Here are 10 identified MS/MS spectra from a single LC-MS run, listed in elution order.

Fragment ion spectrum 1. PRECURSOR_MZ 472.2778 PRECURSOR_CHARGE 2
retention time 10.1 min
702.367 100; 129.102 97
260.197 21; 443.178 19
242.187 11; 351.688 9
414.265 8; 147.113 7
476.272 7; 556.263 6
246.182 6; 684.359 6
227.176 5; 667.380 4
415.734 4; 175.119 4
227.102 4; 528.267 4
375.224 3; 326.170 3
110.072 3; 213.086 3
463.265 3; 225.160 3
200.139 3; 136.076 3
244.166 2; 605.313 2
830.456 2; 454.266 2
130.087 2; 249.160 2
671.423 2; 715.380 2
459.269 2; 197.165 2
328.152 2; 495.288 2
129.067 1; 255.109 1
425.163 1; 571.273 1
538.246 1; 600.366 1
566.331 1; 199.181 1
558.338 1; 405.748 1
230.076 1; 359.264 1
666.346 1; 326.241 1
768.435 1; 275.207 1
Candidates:
#1 LKPETDLK [99%]
Measured neutral mass: 942.541 Da
What each peak is:
702.367 100 "y6"; 129.102 97 "y1-H2O"
260.197 21 "y2"; 443.178 19 "internal PETD"
242.187 11 "b2"; 351.688 9 "y6 2+"
414.265 8 "?"; 147.113 7 "y1"
476.272 7 "y4"; 556.263 6 "internal PETDL"
246.182 6 "?"; 684.359 6 "b6"
227.176 5 "?"; 667.380 4 "?"
415.734 4 "y7 2+"; 175.119 4 "?"
227.102 4 "internal PE"; 528.267 4 "?"
375.224 3 "y3"; 326.170 3 "?"
110.072 3 "?"; 213.086 3 "?"
463.265 3 "?"; 225.160 3 "b2-NH3"
200.139 3 "?"; 136.076 3 "?"
244.166 2 "?"; 605.313 2 "y5"
830.456 2 "y7"; 454.266 2 "?"
130.087 2 "y1-NH3"; 249.160 2 "?"
671.423 2 "?"; 715.380 2 "?"
459.269 2 "?"; 197.165 2 "?"
328.152 2 "internal PET"; 495.288 2 "?"
129.067 1 "?"; 255.109 1 "?"
425.163 1 "?"; 571.273 1 "?"
538.246 1 "?"; 600.366 1 "?"
566.331 1 "?"; 199.181 1 "?"
558.338 1 "?"; 405.748 1 "?"
230.076 1 "?"; 359.264 1 "?"
666.346 1 "b6-H2O"; 326.241 1 "?"
768.435 1 "?"; 275.207 1 "?"

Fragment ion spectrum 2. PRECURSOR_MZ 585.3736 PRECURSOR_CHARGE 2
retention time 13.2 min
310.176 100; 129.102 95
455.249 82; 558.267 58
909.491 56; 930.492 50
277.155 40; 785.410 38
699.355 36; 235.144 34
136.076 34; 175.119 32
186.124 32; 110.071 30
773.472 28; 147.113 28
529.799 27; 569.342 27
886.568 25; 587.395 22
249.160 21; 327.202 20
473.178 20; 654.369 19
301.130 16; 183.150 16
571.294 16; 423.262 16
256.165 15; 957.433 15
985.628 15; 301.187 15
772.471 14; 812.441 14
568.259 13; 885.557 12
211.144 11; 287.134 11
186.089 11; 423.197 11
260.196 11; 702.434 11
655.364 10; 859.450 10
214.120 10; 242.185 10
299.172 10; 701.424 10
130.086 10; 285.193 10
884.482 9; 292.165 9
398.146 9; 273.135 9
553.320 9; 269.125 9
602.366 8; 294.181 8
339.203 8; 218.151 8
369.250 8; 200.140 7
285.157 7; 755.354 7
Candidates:
#1 GKVIAVAIKDR [85%]
Measured neutral mass: 1168.733 Da
What each peak is:
310.176 100 "?"; 129.102 95 "?"
455.249 82 "?"; 558.267 58 "?"
909.491 56 "?"; 930.492 50 "?"
277.155 40 "?"; 785.410 38 "?"
699.355 36 "?"; 235.144 34 "?"
136.076 34 "?"; 175.119 32 "y1"
186.124 32 "b2"; 110.071 30 "?"
773.472 28 "?"; 147.113 28 "?"
529.799 27 "?"; 569.342 27 "?"
886.568 25 "?"; 587.395 22 "?"
249.160 21 "?"; 327.202 20 "?"
473.178 20 "?"; 654.369 19 "?"
301.130 16 "?"; 183.150 16 "?"
571.294 16 "?"; 423.262 16 "?"
256.165 15 "?"; 957.433 15 "?"
985.628 15 "?"; 301.187 15 "?"
772.471 14 "y7"; 812.441 14 "?"
568.259 13 "?"; 885.557 12 "y8"
211.144 11 "?"; 287.134 11 "?"
186.089 11 "?"; 423.197 11 "?"
260.196 11 "?"; 702.434 11 "?"
655.364 10 "?"; 859.450 10 "?"
214.120 10 "?"; 242.185 10 "?"
299.172 10 "?"; 701.424 10 "y6"
130.086 10 "?"; 285.193 10 "b3"
884.482 9 "?"; 292.165 9 "?"
398.146 9 "?"; 273.135 9 "?"
553.320 9 "?"; 269.125 9 "?"
602.366 8 "y5"; 294.181 8 "?"
339.203 8 "?"; 218.151 8 "?"
369.250 8 "?"; 200.140 7 "?"
285.157 7 "?"; 755.354 7 "?"

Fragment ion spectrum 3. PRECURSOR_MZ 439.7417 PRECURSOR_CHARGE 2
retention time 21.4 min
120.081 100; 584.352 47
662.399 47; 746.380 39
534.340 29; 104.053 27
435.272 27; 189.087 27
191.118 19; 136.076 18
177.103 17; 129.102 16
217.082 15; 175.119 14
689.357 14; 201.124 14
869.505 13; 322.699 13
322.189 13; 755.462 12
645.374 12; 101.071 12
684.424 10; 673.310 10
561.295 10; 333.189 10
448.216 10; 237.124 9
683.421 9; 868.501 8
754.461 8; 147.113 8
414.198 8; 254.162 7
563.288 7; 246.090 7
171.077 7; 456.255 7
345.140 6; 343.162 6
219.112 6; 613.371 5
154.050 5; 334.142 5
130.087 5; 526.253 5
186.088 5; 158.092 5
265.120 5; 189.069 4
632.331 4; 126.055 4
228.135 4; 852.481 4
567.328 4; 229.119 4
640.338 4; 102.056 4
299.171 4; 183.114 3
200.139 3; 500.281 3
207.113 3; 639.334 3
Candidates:
#1 SEQVIFR [99%]
Measured neutral mass: 877.469 Da
What each peak is:
120.081 100 "F immonium"; 584.352 47 "?"
662.399 47 "y5"; 746.380 39 "?"
534.340 29 "y4"; 104.053 27 "?"
435.272 27 "y3"; 189.087 27 "a2"
191.118 19 "?"; 136.076 18 "?"
177.103 17 "?"; 129.102 16 "?"
217.082 15 "b2"; 175.119 14 "y1"
689.357 14 "?"; 201.124 14 "?"
869.505 13 "?"; 322.699 13 "?"
322.189 13 "y2"; 755.462 12 "?"
645.374 12 "y5-NH3"; 101.071 12 "Q immonium"
684.424 10 "?"; 673.310 10 "?"
561.295 10 "?"; 333.189 10 "?"
448.216 10 "?"; 237.124 9 "?"
683.421 9 "?"; 868.501 8 "?"
754.461 8 "?"; 147.113 8 "?"
414.198 8 "?"; 254.162 7 "?"
563.288 7 "?"; 246.090 7 "?"
171.077 7 "?"; 456.255 7 "?"
345.140 6 "b3"; 343.162 6 "?"
219.112 6 "?"; 613.371 5 "?"
154.050 5 "?"; 334.142 5 "?"
130.087 5 "?"; 526.253 5 "?"
186.088 5 "?"; 158.092 5 "y1-NH3"
265.120 5 "?"; 189.069 4 "?"
632.331 4 "?"; 126.055 4 "?"
228.135 4 "?"; 852.481 4 "?"
567.328 4 "?"; 229.119 4 "?"
640.338 4 "?"; 102.056 4 "E immonium"
299.171 4 "?"; 183.114 3 "?"
200.139 3 "?"; 500.281 3 "?"
207.113 3 "?"; 639.334 3 "?"
Likely also present: FADLNAVPRPSK, 3+, precursor 438.91. Ions: 147.113 = y1, 219.112 = b2, 334.142 = b3, 584.352 = y5, 683.421 = y6, 754.461 = y7, 868.501 = y8

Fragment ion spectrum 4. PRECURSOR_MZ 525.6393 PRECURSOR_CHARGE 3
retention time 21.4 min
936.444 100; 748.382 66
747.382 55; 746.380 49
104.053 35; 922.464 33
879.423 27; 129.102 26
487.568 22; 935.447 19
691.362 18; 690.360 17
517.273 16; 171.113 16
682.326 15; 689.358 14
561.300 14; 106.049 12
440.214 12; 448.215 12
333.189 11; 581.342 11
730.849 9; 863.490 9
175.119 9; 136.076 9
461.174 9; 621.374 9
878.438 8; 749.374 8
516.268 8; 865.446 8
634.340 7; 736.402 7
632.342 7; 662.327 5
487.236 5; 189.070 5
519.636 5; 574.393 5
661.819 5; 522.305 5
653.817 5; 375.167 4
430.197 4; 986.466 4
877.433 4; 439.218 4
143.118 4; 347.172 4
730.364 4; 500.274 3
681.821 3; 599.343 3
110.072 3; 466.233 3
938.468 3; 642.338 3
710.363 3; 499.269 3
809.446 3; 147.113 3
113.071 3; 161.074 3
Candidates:
#1 ELKEVIDSSSLVKK [90%]
Measured neutral mass: 1573.896 Da
What each peak is:
936.444 100 "?"; 748.382 66 "?"
747.382 55 "?"; 746.380 49 "?"
104.053 35 "?"; 922.464 33 "?"
879.423 27 "?"; 129.102 26 "y1-H2O"
487.568 22 "?"; 935.447 19 "?"
691.362 18 "?"; 690.360 17 "?"
517.273 16 "?"; 171.113 16 "?"
682.326 15 "?"; 689.358 14 "?"
561.300 14 "?"; 106.049 12 "?"
440.214 12 "?"; 448.215 12 "?"
333.189 11 "?"; 581.342 11 "b5-H2O"
730.849 9 "?"; 863.490 9 "y8"
175.119 9 "?"; 136.076 9 "?"
461.174 9 "?"; 621.374 9 "?"
878.438 8 "?"; 749.374 8 "?"
516.268 8 "?"; 865.446 8 "?"
634.340 7 "?"; 736.402 7 "?"
632.342 7 "?"; 662.327 5 "?"
487.236 5 "?"; 189.070 5 "?"
519.636 5 "precursor-H2O 3+"; 574.393 5 "y5"
661.819 5 "?"; 522.305 5 "?"
653.817 5 "?"; 375.167 4 "?"
430.197 4 "?"; 986.466 4 "?"
877.433 4 "?"; 439.218 4 "?"
143.118 4 "?"; 347.172 4 "?"
730.364 4 "?"; 500.274 3 "b4"
681.821 3 "?"; 599.343 3 "b5"
110.072 3 "?"; 466.233 3 "?"
938.468 3 "?"; 642.338 3 "b12-NH3 2+"
710.363 3 "?"; 499.269 3 "?"
809.446 3 "b7-H2O"; 147.113 3 "y1"
113.071 3 "?"; 161.074 3 "?"

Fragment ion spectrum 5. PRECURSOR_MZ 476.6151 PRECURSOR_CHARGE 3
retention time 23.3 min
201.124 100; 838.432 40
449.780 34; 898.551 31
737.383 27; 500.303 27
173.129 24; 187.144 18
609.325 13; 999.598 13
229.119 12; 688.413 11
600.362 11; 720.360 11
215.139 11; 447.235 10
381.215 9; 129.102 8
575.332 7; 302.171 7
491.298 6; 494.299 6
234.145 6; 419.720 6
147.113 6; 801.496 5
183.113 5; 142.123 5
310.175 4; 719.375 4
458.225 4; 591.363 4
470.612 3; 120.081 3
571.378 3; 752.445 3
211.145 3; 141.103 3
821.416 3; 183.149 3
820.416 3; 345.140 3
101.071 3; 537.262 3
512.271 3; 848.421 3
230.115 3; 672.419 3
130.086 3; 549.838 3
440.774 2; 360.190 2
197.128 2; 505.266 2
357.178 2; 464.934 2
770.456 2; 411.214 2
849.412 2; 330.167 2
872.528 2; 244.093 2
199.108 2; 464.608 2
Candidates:
#1 DLTVTPIIKHYK [99%]
Measured neutral mass: 1426.823 Da
What each peak is:
201.124 100 "a2"; 838.432 40 "?"
449.780 34 "y7 2+"; 898.551 31 "y7"
737.383 27 "?"; 500.303 27 "y8 2+"
173.129 24 "?"; 187.144 18 "?"
609.325 13 "b6-H2O"; 999.598 13 "y8"
229.119 12 "b2"; 688.413 11 "y5"
600.362 11 "y10 2+"; 720.360 11 "?"
215.139 11 "?"; 447.235 10 "y3"
381.215 9 "?"; 129.102 8 "y1-H2O"
575.332 7 "y4"; 302.171 7 "a3"
491.298 6 "b9 2+"; 494.299 6 "?"
234.145 6 "?"; 419.720 6 "?"
147.113 6 "y1"; 801.496 5 "y6"
183.113 5 "?"; 142.123 5 "?"
310.175 4 "y2"; 719.375 4 "?"
458.225 4 "?"; 591.363 4 "?"
470.612 3 "precursor-H2O 3+"; 120.081 3 "?"
571.378 3 "?"; 752.445 3 "internal PIIKHY"
211.145 3 "internal PI"; 141.103 3 "?"
821.416 3 "?"; 183.149 3 "internal PI-CO"
820.416 3 "?"; 345.140 3 "?"
101.071 3 "?"; 537.262 3 "?"
512.271 3 "b5-H2O"; 848.421 3 "?"
230.115 3 "?"; 672.419 3 "?"
130.086 3 "y1-NH3"; 549.838 3 "y9 2+"
440.774 2 "?"; 360.190 2 "?"
197.128 2 "?"; 505.266 2 "?"
357.178 2 "?"; 464.934 2 "?"
770.456 2 "?"; 411.214 2 "?"
849.412 2 "?"; 330.167 2 "b3"
872.528 2 "?"; 244.093 2 "?"
199.108 2 "internal TP"; 464.608 2 "?"
Likely also present: ITQDIFSK, 2+, precursor 476.26. Ions: 215.139 = b2, 234.145 = y2, 381.215 = y3, 458.225 = b4, 494.299 = y4, 737.383 = y6, 838.432 = y7

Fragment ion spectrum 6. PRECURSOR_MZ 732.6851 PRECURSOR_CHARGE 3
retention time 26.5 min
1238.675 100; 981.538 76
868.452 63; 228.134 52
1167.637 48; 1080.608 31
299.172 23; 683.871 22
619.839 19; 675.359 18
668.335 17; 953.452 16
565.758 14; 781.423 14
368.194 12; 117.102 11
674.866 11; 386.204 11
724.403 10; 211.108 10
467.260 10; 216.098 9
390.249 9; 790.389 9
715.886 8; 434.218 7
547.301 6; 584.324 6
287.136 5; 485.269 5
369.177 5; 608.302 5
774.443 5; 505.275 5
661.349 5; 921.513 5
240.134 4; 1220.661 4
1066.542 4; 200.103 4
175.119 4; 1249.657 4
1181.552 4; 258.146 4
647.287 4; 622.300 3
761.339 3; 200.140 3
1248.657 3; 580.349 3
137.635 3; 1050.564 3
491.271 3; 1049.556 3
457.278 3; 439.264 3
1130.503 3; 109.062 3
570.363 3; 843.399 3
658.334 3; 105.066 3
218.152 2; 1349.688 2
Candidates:
#1 AEDRNKETADIYDQLGMAR [90%]
Measured neutral mass: 2195.033 Da
What each peak is:
1238.675 100 "?"; 981.538 76 "?"
868.452 63 "?"; 228.134 52 "?"
1167.637 48 "?"; 1080.608 31 "?"
299.172 23 "?"; 683.871 22 "?"
619.839 19 "?"; 675.359 18 "y6"
668.335 17 "?"; 953.452 16 "y8"
565.758 14 "b10 2+"; 781.423 14 "?"
368.194 12 "?"; 117.102 11 "?"
674.866 11 "?"; 386.204 11 "?"
724.403 10 "?"; 211.108 10 "?"
467.260 10 "?"; 216.098 9 "?"
390.249 9 "?"; 790.389 9 "y7"
715.886 8 "?"; 434.218 7 "y4"
547.301 6 "y5"; 584.324 6 "?"
287.136 5 "?"; 485.269 5 "?"
369.177 5 "?"; 608.302 5 "?"
774.443 5 "?"; 505.275 5 "?"
661.349 5 "?"; 921.513 5 "?"
240.134 4 "?"; 1220.661 4 "?"
1066.542 4 "y9"; 200.103 4 "?"
175.119 4 "y1"; 1249.657 4 "?"
1181.552 4 "y10"; 258.146 4 "?"
647.287 4 "?"; 622.300 3 "b11 2+"
761.339 3 "b13 2+"; 200.140 3 "?"
1248.657 3 "?"; 580.349 3 "?"
137.635 3 "?"; 1050.564 3 "?"
491.271 3 "?"; 1049.556 3 "?"
457.278 3 "?"; 439.264 3 "?"
1130.503 3 "b10"; 109.062 3 "?"
570.363 3 "?"; 843.399 3 "b7"
658.334 3 "y6-NH3"; 105.066 3 "?"
218.152 2 "?"; 1349.688 2 "?"
Likely also present: VQASVLSLYDSKR, 2+, precursor 733.41. Ions: 228.134 = b2, 299.172 = b3, 386.204 = b4, 390.249 = y3, 485.269 = b5, 505.275 = y4, 668.335 = y5, 781.423 = y6, 868.452 = y7, 981.538 = y8, 1080.608 = y9, 1167.637 = y10, 1238.675 = y11

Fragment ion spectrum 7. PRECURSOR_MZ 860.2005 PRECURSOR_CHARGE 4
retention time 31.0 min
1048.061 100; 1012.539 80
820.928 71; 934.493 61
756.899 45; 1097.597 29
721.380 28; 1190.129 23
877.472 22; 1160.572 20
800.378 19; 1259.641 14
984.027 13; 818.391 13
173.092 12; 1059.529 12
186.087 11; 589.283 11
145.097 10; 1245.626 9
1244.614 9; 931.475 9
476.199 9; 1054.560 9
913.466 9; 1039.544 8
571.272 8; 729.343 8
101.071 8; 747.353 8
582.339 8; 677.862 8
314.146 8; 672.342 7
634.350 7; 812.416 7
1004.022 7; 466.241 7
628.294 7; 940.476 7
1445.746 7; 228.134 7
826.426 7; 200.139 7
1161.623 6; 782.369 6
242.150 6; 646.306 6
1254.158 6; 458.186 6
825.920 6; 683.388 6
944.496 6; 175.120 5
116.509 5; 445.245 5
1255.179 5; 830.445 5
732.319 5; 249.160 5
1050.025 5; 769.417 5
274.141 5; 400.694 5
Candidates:
#1 TATSDLGTALQGQVAGVNIQASSGRPGEAANVQIR [99%]
Measured neutral mass: 3436.773 Da
What each peak is:
1048.061 100 "y21 2+"; 1012.539 80 "y20 2+"
820.928 71 "y16 2+"; 934.493 61 "y18 2+"
756.899 45 "y15 2+"; 1097.597 29 "y22 2+"
721.380 28 "y14 2+"; 1190.129 23 "y24 2+"
877.472 22 "y17 2+"; 1160.572 20 "?"
800.378 19 "b9-H2O"; 1259.641 14 "?"
984.027 13 "y19 2+"; 818.391 13 "b9"
173.092 12 "b2"; 1059.529 12 "b11"
186.087 11 "internal QG"; 589.283 11 "b6"
145.097 10 "a2"; 1245.626 9 "b13 isotope"
1244.614 9 "b13"; 931.475 9 "b10"
476.199 9 "b5"; 1054.560 9 "y10"
913.466 9 "b10-H2O"; 1039.544 8 "y21-NH3 2+"
571.272 8 "b6-H2O"; 729.343 8 "b8-H2O"
101.071 8 "Q immonium"; 747.353 8 "b8"
582.339 8 "?"; 677.862 8 "y13 2+"
314.146 8 "internal QGQ"; 672.342 7 "?"
634.350 7 "y12 2+"; 812.416 7 "y16-NH3 2+"
1004.022 7 "y20-NH3 2+"; 466.241 7 "?"
628.294 7 "b7-H2O"; 940.476 7 "?"
1445.746 7 "?"; 228.134 7 "internal QV"
826.426 7 "?"; 200.139 7 "internal QV-CO"
1161.623 6 "y23 2+"; 782.369 6 "?"
242.150 6 "internal LQ"; 646.306 6 "b7"
1254.158 6 "y25 2+"; 458.186 6 "b5-H2O"
825.920 6 "?"; 683.388 6 "y6-NH3"
944.496 6 "?"; 175.120 5 "y1"
116.509 5 "?"; 445.245 5 "?"
1255.179 5 "?"; 830.445 5 "?"
732.319 5 "?"; 249.160 5 "?"
1050.025 5 "?"; 769.417 5 "?"
274.141 5 "b3"; 400.694 5 "?"

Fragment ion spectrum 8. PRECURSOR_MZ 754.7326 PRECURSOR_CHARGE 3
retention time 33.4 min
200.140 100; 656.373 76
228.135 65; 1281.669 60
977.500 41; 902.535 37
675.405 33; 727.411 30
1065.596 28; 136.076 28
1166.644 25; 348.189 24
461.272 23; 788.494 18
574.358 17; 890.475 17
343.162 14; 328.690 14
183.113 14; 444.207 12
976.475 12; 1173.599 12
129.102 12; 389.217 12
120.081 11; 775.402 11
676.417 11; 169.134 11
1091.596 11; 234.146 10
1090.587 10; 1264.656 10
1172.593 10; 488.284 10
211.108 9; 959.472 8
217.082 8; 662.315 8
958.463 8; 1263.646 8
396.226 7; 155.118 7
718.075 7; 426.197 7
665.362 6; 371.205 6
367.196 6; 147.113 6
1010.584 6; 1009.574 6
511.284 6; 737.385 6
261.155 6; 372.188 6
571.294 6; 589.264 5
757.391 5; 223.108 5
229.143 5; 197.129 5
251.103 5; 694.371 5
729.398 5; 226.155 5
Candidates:
#1 VQGFTEIGSGPVISYAPAVQNK [99%]
Measured neutral mass: 2261.176 Da
What each peak is:
200.140 100 "a2"; 656.373 76 "y6"
228.135 65 "b2"; 1281.669 60 "?"
977.500 41 "y9"; 902.535 37 "?"
675.405 33 "?"; 727.411 30 "y7"
1065.596 28 "?"; 136.076 28 "Y immonium"
1166.644 25 "?"; 348.189 24 "?"
461.272 23 "?"; 788.494 18 "?"
574.358 17 "?"; 890.475 17 "y8"
343.162 14 "?"; 328.690 14 "y6 2+"
183.113 14 "?"; 444.207 12 "?"
976.475 12 "b10"; 1173.599 12 "b12 isotope"
129.102 12 "y1-H2O"; 389.217 12 "y3"
120.081 11 "F immonium"; 775.402 11 "b7"
676.417 11 "?"; 169.134 11 "internal PV-CO"
1091.596 11 "y10 isotope"; 234.146 10 "?"
1090.587 10 "y10"; 1264.656 10 "?"
1172.593 10 "b12"; 488.284 10 "y4"
211.108 9 "b2-NH3"; 959.472 8 "b10-H2O isotope"
217.082 8 "?"; 662.315 8 "b6"
958.463 8 "b10-H2O"; 1263.646 8 "?"
396.226 7 "internal PAVQ"; 155.118 7 "?"
718.075 7 "?"; 426.197 7 "?"
665.362 6 "?"; 371.205 6 "y3-H2O"
367.196 6 "?"; 147.113 6 "y1"
1010.584 6 "?"; 1009.574 6 "?"
511.284 6 "?"; 737.385 6 "?"
261.155 6 "y2"; 372.188 6 "y3-NH3"
571.294 6 "?"; 589.264 5 "?"
757.391 5 "b7-H2O"; 223.108 5 "internal SY-CO"
229.143 5 "?"; 197.129 5 "internal PV"
251.103 5 "internal SY"; 694.371 5 "?"
729.398 5 "?"; 226.155 5 "?"
Likely also present: NLDTYNLTLLNSK, 2+, precursor 754.90. Ions: 234.146 = y2, 343.162 = b3, 348.189 = y3, 444.207 = b4, 461.272 = y4, 574.358 = y5, 675.405 = y6, 788.494 = y7, 902.535 = y8, 1065.596 = y9, 1166.644 = y10, 1281.669 = y11

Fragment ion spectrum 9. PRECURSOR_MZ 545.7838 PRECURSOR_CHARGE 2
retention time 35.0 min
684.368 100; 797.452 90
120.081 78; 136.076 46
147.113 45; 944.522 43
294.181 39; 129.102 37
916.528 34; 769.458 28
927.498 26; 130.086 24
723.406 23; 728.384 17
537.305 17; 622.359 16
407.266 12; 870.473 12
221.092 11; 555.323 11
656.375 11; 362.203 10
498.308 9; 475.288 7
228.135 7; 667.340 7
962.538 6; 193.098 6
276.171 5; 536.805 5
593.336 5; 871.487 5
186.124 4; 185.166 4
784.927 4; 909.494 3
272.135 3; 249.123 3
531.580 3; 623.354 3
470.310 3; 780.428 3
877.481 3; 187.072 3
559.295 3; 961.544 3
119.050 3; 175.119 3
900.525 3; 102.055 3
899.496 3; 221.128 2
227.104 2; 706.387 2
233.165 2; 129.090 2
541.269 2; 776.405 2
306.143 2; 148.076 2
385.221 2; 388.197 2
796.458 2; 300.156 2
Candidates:
#1 YGFTFLNTK [99%]
Measured neutral mass: 1089.553 Da
What each peak is:
684.368 100 "?"; 797.452 90 "?"
120.081 78 "F immonium"; 136.076 46 "Y immonium"
147.113 45 "y1"; 944.522 43 "?"
294.181 39 "?"; 129.102 37 "y1-H2O"
916.528 34 "?"; 769.458 28 "?"
927.498 26 "y8"; 130.086 24 "y1-NH3"
723.406 23 "y6"; 728.384 17 "?"
537.305 17 "?"; 622.359 16 "y5"
407.266 12 "?"; 870.473 12 "y7"
221.092 11 "b2"; 555.323 11 "?"
656.375 11 "?"; 362.203 10 "y3"
498.308 9 "?"; 475.288 7 "y4"
228.135 7 "?"; 667.340 7 "?"
962.538 6 "?"; 193.098 6 "a2"
276.171 5 "?"; 536.805 5 "?"
593.336 5 "?"; 871.487 5 "?"
186.124 4 "?"; 185.166 4 "?"
784.927 4 "?"; 909.494 3 "?"
272.135 3 "?"; 249.123 3 "?"
531.580 3 "?"; 623.354 3 "?"
470.310 3 "?"; 780.428 3 "?"
877.481 3 "?"; 187.072 3 "?"
559.295 3 "?"; 961.544 3 "?"
119.050 3 "?"; 175.119 3 "?"
900.525 3 "?"; 102.055 3 "?"
899.496 3 "?"; 221.128 2 "?"
227.104 2 "?"; 706.387 2 "?"
233.165 2 "?"; 129.090 2 "?"
541.269 2 "?"; 776.405 2 "?"
306.143 2 "internal GFT"; 148.076 2 "?"
385.221 2 "?"; 388.197 2 "?"
796.458 2 "?"; 300.156 2 "?"
Likely also present: RDILGELFK, 2+, precursor 545.82. Ions: 272.135 = b2, 294.181 = y2, 385.221 = b3, 407.266 = y3, 498.308 = b4, 555.323 = b5, 684.368 = b6, 797.452 = b7, 944.522 = b8

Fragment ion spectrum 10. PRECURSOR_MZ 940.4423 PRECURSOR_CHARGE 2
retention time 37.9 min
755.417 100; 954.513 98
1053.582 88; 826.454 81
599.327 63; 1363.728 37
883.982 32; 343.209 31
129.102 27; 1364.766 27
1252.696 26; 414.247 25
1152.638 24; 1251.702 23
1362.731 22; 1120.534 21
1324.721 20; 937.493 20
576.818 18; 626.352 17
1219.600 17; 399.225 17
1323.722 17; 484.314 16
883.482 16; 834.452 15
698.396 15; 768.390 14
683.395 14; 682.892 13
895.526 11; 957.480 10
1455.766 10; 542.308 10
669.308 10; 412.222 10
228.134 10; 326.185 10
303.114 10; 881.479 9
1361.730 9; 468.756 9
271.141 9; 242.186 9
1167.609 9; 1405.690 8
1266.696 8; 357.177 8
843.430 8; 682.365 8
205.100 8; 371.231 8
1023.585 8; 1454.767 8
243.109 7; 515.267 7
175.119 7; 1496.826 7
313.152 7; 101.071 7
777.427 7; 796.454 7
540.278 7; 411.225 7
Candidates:
#1 TMNQWVYNGFEVTYK [90%]
Measured neutral mass: 1878.870 Da
What each peak is:
755.417 100 "?"; 954.513 98 "?"
1053.582 88 "?"; 826.454 81 "?"
599.327 63 "?"; 1363.728 37 "?"
883.982 32 "?"; 343.209 31 "?"
129.102 27 "y1-H2O"; 1364.766 27 "?"
1252.696 26 "?"; 414.247 25 "?"
1152.638 24 "?"; 1251.702 23 "?"
1362.731 22 "?"; 1120.534 21 "y9"
1324.721 20 "?"; 937.493 20 "?"
576.818 18 "?"; 626.352 17 "?"
1219.600 17 "y10"; 399.225 17 "?"
1323.722 17 "?"; 484.314 16 "?"
883.482 16 "?"; 834.452 15 "?"
698.396 15 "?"; 768.390 14 "y6-H2O"
683.395 14 "?"; 682.892 13 "?"
895.526 11 "?"; 957.480 10 "y8"
1455.766 10 "?"; 542.308 10 "?"
669.308 10 "?"; 412.222 10 "?"
228.134 10 "?"; 326.185 10 "?"
303.114 10 "?"; 881.479 9 "?"
1361.730 9 "?"; 468.756 9 "?"
271.141 9 "?"; 242.186 9 "?"
1167.609 9 "?"; 1405.690 8 "y11"
1266.696 8 "?"; 357.177 8 "?"
843.430 8 "y7"; 682.365 8 "?"
205.100 8 "a2"; 371.231 8 "?"
1023.585 8 "?"; 1454.767 8 "?"
243.109 7 "?"; 515.267 7 "?"
175.119 7 "?"; 1496.826 7 "?"
313.152 7 "?"; 101.071 7 "Q immonium"
777.427 7 "?"; 796.454 7 "?"
540.278 7 "?"; 411.225 7 "y3"
Likely also present: IKLEPSQVQEVLMGNVVQAGVGQAPAR, 3+, precursor 940.18. Ions: 175.119 = y1, 242.186 = b2, 343.209 = y3, 414.247 = y4, 484.314 = b4, 542.308 = y5, 599.327 = y6, 698.396 = y7, 755.417 = y8, 826.454 = y9, 895.526 = b8, 954.513 = y10, 1023.585 = b9, 1053.582 = y11, 1152.638 = b10, 1251.702 = b11, 1266.696 = y13, 1323.722 = y14, 1454.767 = y15

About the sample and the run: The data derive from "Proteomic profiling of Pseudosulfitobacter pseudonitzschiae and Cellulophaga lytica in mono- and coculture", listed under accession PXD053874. The study's record names Cellulophaga lytica and Pseudosulfitobacter pseudonitzschiae. Recorded for this sample: material: cells from agar colonies; medium: RMAR agar (1.2% agar). Proteolysis: trypsin. Instrument used: Orbitrap Exploris 480. Fragmentation used: HCD.